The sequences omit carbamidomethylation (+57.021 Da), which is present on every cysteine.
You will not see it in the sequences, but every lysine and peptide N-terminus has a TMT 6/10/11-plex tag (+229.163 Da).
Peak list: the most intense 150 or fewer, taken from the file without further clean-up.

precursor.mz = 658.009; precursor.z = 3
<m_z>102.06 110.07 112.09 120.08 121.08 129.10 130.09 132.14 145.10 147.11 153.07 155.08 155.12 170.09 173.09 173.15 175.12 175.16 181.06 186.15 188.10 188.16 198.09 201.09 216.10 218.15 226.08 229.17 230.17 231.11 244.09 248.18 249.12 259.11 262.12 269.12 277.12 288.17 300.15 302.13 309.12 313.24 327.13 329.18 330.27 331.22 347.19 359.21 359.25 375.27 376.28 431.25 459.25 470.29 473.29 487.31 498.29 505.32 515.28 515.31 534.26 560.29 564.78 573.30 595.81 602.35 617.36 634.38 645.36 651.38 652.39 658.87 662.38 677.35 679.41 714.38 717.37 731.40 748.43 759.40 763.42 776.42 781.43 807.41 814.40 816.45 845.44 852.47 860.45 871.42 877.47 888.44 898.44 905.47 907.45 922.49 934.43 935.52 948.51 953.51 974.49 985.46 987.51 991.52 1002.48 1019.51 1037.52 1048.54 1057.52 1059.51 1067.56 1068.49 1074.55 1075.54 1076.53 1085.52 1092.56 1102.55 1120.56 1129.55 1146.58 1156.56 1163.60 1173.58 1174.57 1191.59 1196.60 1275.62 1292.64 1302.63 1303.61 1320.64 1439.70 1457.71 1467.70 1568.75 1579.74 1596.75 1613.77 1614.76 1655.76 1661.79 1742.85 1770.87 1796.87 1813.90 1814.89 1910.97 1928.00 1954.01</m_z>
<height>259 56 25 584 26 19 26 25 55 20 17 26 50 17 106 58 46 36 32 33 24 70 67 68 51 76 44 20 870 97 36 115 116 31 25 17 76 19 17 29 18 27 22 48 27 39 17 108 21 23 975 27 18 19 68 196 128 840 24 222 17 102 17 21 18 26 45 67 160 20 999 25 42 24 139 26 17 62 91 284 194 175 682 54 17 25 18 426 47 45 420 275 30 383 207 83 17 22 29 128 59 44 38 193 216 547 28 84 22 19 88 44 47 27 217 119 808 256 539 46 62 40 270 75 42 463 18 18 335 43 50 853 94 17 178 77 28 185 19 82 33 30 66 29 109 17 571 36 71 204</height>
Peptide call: ERFNENTAEFEK, 0.99
Mods: only the fixed ones
Elemental formula: C81[13C]8H136N20[15N]2O28
Explained intensity: 77%
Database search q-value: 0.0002
Fragment matches:
E immonium	102.06
R-NH3 immonium	112.09
F immonium	120.08
F immonium iso1	121.08
TA-CO internal	145.10
TA-H2O internal	155.08
TA internal	173.09
NT-CO internal	188.10
NT-H2O internal	198.09
AE internal	201.09
NT internal	216.10
NE-H2O internal	226.08
tag ion	230.17
NE internal	244.09
EF-CO internal	249.12
EF-H2O internal	259.11
FN internal	262.12
EF internal	277.12
TAE internal	302.13
a(1)	331.22
b(1)	359.21
y(1)-NH3	359.25
y(1)	376.28
y(2)-H2O	487.31
b(2)-NH3	498.29
y(2)	505.32
b(2)	515.31
a(3)	634.38
b(3)-NH3	645.36
y(3)	652.39
b(3)	662.38
a(4)	748.43
b(4)-NH3	759.40
y(4)-H2O	763.42
b(4)	776.42
y(4)	781.43
y(11)^2	807.41
y(5)	852.47
a(5)	877.47
b(5)-NH3	888.44
b(5)	905.47
y(6)	953.51
a(6)	991.52
b(6)-NH3	1002.48
b(6)	1019.51
y(7)	1067.56
a(7)	1092.56
b(7)-H2O	1102.55
b(7)	1120.56
a(8)	1163.60
b(8)-H2O	1173.58
b(8)-NH3	1174.57
b(8)	1191.59
y(8)	1196.60
y(9)-H2O	1292.64
b(9)-H2O	1302.63
b(9)-NH3	1303.61
b(9)	1320.64
y(10)-H2O	1439.70
y(10)	1457.71
b(10)	1467.70
a(11)	1568.75
b(11)	1596.75

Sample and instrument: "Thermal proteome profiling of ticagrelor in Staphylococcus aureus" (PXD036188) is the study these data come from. The sample comes from Staphylococcus aureus. Conditions of this sample: tmt mix: ticagrelor doses and temperatures (2D thermal proteome profiling). Protein cleavage by trypsin. Note that the instrument was Q Exactive.